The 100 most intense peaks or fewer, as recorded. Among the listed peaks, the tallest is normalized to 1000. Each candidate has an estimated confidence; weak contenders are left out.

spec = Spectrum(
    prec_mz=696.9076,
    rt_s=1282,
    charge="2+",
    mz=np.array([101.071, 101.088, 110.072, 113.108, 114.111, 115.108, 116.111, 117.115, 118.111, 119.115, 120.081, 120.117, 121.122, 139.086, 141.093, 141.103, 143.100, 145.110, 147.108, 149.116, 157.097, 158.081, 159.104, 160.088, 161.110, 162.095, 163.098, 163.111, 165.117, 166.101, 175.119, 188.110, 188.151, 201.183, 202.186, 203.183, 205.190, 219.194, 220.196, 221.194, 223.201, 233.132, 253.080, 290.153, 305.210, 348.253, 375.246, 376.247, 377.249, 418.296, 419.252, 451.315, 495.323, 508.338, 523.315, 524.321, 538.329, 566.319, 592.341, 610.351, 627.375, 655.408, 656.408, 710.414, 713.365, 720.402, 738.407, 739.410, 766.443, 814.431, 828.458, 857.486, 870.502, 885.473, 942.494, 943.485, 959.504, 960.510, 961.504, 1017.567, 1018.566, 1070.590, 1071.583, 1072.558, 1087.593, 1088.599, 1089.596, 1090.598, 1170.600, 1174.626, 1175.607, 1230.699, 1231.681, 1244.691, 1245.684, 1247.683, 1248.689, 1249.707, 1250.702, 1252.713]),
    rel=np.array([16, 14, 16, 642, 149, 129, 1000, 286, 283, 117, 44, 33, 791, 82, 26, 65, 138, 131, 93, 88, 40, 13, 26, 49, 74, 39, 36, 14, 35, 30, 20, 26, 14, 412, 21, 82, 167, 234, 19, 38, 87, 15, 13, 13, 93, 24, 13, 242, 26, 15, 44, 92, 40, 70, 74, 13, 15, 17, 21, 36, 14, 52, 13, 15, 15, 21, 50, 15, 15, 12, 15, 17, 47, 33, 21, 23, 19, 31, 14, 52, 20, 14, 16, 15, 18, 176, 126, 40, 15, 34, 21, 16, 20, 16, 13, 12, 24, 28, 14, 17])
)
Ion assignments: 101.071 = Q immonium | 113.108 = tag reporter | 114.111 = tag reporter | 115.108 = tag reporter | 116.111 = tag reporter | 117.115 = tag reporter | 118.111 = tag reporter | 119.115 = tag reporter | 120.117 = tag reporter | 121.122 = tag reporter | 305.210 = whole tag | 348.253 = a1 | 376.247 = b1 | 377.249 = b1 isotope | 451.315 = y1 | 495.323 = a2 | 508.338 = y2 | 523.315 = b2 | 524.321 = b2 isotope | 592.341 = b3-18 | 610.351 = b3 | 655.408 = y3 | 656.408 = y3 isotope | 710.414 = a4 | 720.402 = b4-18 | 738.407 = b4 | 739.410 = b4 isotope | 766.443 = y4-17 | 870.502 = y5 | 885.473 = b5 | 942.494 = b6 | 1017.567 = y6 | 1018.566 = y6 isotope
First choice: (itraq8)-AFSQFGK(itraq8)
How sure: 99%
Runners-up: none
Chemical formula: C51[13C]14H101N15[15N]2O16
Theoretical neutral mass: 1391.8023 Da
Precursor mass error: -1.2 ppm
Share of listed intensity explained: 59%
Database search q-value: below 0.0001
Neutral mass: 1391.801 Da
Residues whose order the peaks leave open: none

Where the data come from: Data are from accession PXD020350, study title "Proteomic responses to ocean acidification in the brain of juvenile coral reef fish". Sample origin: Acanthochromis polyacanthus. Sample details: material: whole brain; time: juvenile, 5 weeks old; extract: protein, tryptic peptides, SCX fractionated; mixed channels: control and elevated CO2 (short-term, long-term, inter-generational) for sensitive and tolerant parental phenotypes. Digestion was done with trypsin. For these measurements the instrument was Q Exactive HF.